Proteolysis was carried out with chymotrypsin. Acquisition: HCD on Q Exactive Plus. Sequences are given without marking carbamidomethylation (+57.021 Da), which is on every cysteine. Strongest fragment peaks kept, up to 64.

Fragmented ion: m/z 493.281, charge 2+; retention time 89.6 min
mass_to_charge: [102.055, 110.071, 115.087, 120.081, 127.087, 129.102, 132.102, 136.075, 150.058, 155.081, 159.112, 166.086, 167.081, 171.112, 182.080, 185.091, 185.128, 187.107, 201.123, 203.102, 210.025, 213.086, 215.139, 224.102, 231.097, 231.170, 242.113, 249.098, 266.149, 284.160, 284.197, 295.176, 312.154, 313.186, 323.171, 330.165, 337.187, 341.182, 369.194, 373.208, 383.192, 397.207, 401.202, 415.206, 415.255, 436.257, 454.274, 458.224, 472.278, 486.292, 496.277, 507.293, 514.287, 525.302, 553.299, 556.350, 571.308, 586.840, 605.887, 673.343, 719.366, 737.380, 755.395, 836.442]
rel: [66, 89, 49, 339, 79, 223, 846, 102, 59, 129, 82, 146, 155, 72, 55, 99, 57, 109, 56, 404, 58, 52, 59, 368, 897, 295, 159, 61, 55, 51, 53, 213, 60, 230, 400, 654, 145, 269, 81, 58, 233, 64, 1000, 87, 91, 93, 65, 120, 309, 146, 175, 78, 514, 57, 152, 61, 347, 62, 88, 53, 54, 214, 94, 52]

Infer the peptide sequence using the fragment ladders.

The 2+ precursor ion, m/z 493.281, has neutral mass 984.547 Da.

Start at 19.018 (water plus a proton) and follow the y series from the C-terminus:
y1 132.102: +113.084 = L/I
y2 231.170: +99.068 = V
y4 415.255: +184.085 = tentatively P + S, order unknown
y5 472.278: +57.023 = G
The gap from the last y ion to the whole peptide (MH+) is 513.28, which corresponds to residues not identified by this step

Here is the b series, read from the N-terminus and starting from a proton (1.007):
b2 231.097: +230.090 = tentatively E + T, or M + V, order unknown
b3 330.165: +99.068 = V
b4 401.202: +71.037 = A
b5 514.287: +113.085 = L/I
b6 571.308: +57.021 = G
b8 755.395: +184.087 = tentatively P + S, order unknown
From the final b ion to the whole peptide (MH+ minus water): 212.15 = tentatively L/I + V, order unknown

Together the steps give <gap 230.090>VALG<gap 184.087>VL, with each open stretch written as its mass. I and L are not distinguished.

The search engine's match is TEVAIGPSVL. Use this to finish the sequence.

The gap of 230.090 is TE, calculated 230.090.
The gap of 184.087 is PS, calculated 184.085.
The whole peptide comes to 984.549 Da, against 984.547 measured.

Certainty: 0.99
Labelled peaks:
y1 +L 132.10
y2 +V 231.17
y4 +PS 415.26
y5 +G 472.28
b2 +TE 231.10
b3 +V 330.17
b4 +A 401.20
b5 +I 514.29
b6 +G 571.31
b8 +PS 755.40
b2-18 213.09
b3-18 312.15
b4-18 383.19
b5-18 496.28
b6-18 553.30
b8-18 737.38
a2 203.10
a4 373.21
a5 486.29
int GP-28 127.09
int GP 155.08
int SV-28 159.11
int PS-18 167.08
int VA 171.11
int PS 185.09
int AI 185.13
int SV 187.11
int GPS-18 224.10
int GPS 242.11
int PSV-18 266.15
int PSV 284.16
int VAI 284.20
int GPSV 341.18
imm E 102.06